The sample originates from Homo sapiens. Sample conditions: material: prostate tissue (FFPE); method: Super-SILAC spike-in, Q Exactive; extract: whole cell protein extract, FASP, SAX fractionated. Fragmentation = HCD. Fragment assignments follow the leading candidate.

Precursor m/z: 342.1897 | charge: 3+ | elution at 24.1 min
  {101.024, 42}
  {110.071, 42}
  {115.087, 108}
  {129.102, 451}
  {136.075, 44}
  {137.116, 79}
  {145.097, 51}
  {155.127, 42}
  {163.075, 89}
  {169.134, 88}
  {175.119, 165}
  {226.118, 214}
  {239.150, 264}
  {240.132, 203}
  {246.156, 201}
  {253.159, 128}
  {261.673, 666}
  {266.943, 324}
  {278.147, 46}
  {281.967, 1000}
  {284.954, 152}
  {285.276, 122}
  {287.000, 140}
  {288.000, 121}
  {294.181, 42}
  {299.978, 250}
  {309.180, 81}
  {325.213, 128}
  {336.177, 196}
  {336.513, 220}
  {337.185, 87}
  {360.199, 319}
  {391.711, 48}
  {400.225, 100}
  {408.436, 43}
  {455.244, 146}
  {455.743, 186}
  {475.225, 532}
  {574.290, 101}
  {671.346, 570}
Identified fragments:
175.12  y1 +R
246.16  y2 +A
360.20  y3 +N
475.23  y4 +D
574.29  y5 +V
671.35  y6 +P
336.18  y6²⁺
400.23  y7²⁺ +K
226.12  b2 +PQ
391.71  y7-NH3²⁺
455.24  y8-H2O²⁺
455.74  y8-NH3²⁺
337.19  b3-NH3
336.51  p-NH3³⁺
Potential peptides:
- PQKPVDNAR, confident, 99%
Modifications: none; Formula: C43H73N15O14; Calculated mass: 1023.5461 Da; Matched intensity: 39%; Bond coverage: 7 of 8; From protein: Filamin-B (FLNB, O75369); Position in protein: 191-199; Protein's organism: Homo sapiens; Precursor neutral mass: 1023.547 Da; Order not shown by the fragments: P1-Q2